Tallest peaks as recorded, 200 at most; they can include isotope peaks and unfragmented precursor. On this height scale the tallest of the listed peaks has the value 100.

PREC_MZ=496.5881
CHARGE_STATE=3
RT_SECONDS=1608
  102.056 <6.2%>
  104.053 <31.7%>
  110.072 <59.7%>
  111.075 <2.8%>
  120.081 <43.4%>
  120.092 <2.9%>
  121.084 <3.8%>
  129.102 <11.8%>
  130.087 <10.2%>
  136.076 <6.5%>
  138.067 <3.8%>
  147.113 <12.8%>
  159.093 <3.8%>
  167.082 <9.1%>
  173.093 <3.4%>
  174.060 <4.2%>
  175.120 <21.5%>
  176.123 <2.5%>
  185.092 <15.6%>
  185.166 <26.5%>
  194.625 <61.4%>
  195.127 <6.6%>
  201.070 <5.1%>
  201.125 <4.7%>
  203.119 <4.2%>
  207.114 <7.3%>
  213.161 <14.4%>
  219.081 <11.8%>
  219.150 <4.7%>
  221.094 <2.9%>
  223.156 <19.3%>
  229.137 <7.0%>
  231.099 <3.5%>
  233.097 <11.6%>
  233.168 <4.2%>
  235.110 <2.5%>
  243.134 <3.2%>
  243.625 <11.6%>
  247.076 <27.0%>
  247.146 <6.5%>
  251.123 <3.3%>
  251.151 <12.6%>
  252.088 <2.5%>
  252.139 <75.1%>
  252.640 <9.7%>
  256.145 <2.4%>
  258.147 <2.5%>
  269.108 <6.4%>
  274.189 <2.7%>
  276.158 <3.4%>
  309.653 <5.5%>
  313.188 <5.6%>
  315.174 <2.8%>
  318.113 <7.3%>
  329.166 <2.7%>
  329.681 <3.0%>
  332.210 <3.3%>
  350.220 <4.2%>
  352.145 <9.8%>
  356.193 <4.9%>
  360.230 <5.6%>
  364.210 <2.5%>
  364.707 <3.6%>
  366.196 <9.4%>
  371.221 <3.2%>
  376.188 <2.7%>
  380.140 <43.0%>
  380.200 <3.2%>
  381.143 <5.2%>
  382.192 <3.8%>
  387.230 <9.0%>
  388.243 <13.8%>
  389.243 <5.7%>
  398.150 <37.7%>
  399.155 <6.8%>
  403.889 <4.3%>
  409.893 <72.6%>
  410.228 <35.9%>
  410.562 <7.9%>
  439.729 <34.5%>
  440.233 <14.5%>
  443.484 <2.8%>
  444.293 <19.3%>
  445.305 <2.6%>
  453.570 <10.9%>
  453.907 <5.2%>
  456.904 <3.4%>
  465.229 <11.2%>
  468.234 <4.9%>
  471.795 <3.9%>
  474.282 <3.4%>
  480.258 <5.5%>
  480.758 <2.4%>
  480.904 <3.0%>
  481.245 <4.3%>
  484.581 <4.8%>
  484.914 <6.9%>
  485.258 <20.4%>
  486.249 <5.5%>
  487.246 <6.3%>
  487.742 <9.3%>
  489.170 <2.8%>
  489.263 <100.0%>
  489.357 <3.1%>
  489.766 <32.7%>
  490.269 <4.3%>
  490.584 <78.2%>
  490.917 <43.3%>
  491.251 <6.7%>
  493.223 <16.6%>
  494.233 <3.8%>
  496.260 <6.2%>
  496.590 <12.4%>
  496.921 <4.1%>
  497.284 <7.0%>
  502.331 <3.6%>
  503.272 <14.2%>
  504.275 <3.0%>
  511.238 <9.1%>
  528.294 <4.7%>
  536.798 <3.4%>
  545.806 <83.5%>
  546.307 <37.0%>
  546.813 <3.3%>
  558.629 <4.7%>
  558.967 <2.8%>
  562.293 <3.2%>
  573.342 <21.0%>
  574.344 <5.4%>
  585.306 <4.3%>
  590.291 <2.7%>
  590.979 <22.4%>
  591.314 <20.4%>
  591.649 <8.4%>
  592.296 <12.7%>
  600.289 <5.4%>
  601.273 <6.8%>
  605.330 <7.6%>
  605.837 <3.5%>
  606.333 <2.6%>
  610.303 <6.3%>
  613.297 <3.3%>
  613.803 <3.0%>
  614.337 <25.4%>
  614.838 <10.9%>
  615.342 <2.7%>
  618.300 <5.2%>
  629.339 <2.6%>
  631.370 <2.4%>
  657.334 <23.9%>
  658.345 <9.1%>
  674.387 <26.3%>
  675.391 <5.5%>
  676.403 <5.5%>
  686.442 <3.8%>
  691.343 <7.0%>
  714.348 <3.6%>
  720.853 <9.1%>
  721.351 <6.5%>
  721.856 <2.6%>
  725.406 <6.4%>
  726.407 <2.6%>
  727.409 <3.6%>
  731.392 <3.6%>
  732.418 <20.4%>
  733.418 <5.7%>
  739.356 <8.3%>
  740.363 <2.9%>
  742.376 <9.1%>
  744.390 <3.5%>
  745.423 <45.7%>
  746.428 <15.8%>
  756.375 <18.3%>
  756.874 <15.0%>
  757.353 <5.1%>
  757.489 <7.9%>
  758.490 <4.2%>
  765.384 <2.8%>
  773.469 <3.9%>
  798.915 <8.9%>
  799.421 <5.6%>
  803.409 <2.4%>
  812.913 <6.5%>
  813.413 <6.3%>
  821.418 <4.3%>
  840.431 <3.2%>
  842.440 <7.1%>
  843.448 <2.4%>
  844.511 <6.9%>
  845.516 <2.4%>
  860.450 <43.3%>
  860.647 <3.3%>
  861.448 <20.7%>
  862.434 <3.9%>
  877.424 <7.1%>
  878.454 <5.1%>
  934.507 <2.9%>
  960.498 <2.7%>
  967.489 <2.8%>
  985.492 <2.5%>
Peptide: EMHIVFLDN(deam)GRR (0.99)
Modified residues: deamidation on N9 | Precursor mass error: +5.0 ppm | Backbone bonds with an ion: 10 of 11 | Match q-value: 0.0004 | From protein: Iron-sulfur cluster-binding protein (DVU_3033, Q726S3) | Position in protein: 288-299 | Species: Nitratidesulfovibrio vulgaris | Measured neutral mass: 1486.742 Da
Peak identities:
102.056 → a1
104.053 → imm(M)
110.072 → imm(H)
111.075 → imm(H) isotope
120.081 → imm(F)
121.084 → imm(F) isotope
175.120 → y1
176.123 → y1 isotope
185.166 → IV-CO internal
194.625 → y3++
195.127 → y3++ isotope
213.161 → IV internal
219.150 → VF-CO internal
223.156 → HI-CO internal
233.097 → a2
243.625 → y4-NH3++
247.146 → VF internal
251.151 → HI internal
252.139 → y4++
252.640 → y4++ isotope
269.108 → MH internal
309.653 → y5++
350.220 → HIV internal
360.230 → IVF internal
364.210 → y9+++
366.196 → y6++
371.221 → y3-NH3
376.188 → FLD internal
380.140 → b3-H2O
381.143 → b3-H2O isotope
382.192 → MHI internal
388.243 → y3
389.243 → y3 isotope
398.150 → b3
399.155 → b3 isotope
409.893 → y10+++
410.228 → y10+++ isotope
410.562 → y10+++ 2nd isotope
439.729 → y7++
440.233 → y7++ isotope
453.570 → y11+++
453.907 → y11+++ isotope
480.258 → y8-H2O++
480.758 → y8-H2O++ isotope
485.258 → y4-H2O
486.249 → y4-NH3
489.263 → y8++
489.766 → y8++ isotope
490.269 → y8++ 2nd isotope
490.584 → prec-H2O+++
490.917 → prec-H2O+++ isotope
491.251 → prec-H2O+++ 2nd isotope
493.223 → b4-H2O
496.590 → prec+++
496.921 → prec+++ isotope
503.272 → y4
504.275 → y4 isotope
511.238 → b4
536.798 → y9-H2O++
545.806 → y9++
546.307 → y9++ isotope
546.813 → y9++ 2nd isotope
592.296 → b5-H2O
600.289 → y5-H2O
601.273 → y5-NH3
605.330 → y10-H2O++
605.837 → y10-H2O++ isotope
610.303 → b5
614.337 → y10++
614.838 → y10++ isotope
615.342 → y10++ 2nd isotope
618.300 → y5
739.356 → b6-H2O
740.363 → b6-H2O isotope
878.454 → y7
960.498 → y8-NH3
985.492 → b8

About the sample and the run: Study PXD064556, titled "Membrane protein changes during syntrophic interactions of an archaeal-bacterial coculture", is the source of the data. Organisms in this study: Nitratidesulfovibrio vulgaris str. Hildenborough and Methanococcus maripaludis S2. Experimental condition: material: whole cells; medium: CCMA medium, anaerobic, 37 °C; time: stationary phase. Peptides were generated by digestion with trypsin. Instrument used: Orbitrap Exploris 480. Fragmentation used: HCD.